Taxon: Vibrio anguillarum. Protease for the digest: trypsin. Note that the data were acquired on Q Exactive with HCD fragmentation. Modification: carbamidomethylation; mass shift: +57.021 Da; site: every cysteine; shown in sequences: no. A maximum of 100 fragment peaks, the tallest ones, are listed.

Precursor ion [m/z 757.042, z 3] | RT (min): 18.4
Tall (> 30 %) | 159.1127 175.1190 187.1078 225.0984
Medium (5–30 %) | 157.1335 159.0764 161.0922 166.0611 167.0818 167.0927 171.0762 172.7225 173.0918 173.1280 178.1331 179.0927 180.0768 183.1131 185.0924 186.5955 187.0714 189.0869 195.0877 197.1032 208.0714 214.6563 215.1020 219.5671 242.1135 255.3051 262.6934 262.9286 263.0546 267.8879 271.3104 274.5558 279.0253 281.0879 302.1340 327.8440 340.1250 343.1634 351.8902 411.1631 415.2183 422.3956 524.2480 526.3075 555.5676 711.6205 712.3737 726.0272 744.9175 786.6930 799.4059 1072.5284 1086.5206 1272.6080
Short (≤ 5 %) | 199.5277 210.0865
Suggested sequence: SHDALTTSALSVDATSGETHLR - 0.90
Explained intensity: 42%; Protein match: Large ribosomal subunit protein bL32 (rpmF, A0A191W535); Organism: Vibrio anguillarum; Observed mass: 2268.104 Da; Order not fixed by the main ion series: S1-H2, T6-L10, S11-V12, D13-T15, G17-E18, T19-L21
Assigned peaks:
y1: 175.1190
a2: 197.1032
b2: 225.0984
internal SVD: 302.1340
b3: 340.1250
b4: 411.1631
internal LSVD: 415.2183
b5: 524.2480
y4: 526.3075
y6: 712.3737
y7: 799.4059
y10: 1086.5206
y12: 1272.6080